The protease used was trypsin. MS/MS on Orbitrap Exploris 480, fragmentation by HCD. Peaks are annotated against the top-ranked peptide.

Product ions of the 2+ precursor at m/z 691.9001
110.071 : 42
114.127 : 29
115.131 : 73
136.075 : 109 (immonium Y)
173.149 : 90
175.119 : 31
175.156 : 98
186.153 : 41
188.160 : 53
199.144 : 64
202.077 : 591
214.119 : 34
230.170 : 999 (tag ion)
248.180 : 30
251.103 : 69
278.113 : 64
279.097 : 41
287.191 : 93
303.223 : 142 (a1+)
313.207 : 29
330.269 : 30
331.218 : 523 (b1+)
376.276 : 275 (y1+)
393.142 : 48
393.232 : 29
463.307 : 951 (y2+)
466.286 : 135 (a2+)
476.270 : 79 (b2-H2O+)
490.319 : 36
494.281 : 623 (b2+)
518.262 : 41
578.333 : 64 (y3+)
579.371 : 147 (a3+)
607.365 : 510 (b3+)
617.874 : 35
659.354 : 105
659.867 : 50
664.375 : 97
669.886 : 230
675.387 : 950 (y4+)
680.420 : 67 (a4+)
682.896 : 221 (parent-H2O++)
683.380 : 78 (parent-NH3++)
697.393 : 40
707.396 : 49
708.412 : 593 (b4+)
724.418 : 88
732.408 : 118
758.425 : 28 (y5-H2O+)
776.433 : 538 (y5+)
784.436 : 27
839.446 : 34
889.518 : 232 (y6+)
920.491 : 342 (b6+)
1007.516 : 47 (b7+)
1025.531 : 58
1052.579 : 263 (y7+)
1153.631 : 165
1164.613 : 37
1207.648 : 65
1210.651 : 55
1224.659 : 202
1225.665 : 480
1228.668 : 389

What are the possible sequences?
[TMT6plex]-TYITPDSK[TMT6plex]
How sure: very high, 99%

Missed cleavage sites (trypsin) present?
No missed sites.

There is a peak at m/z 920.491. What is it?
Ion b6+ is the peak at m/z 920.491: the first 6 residues (TYITPD), charge 1+.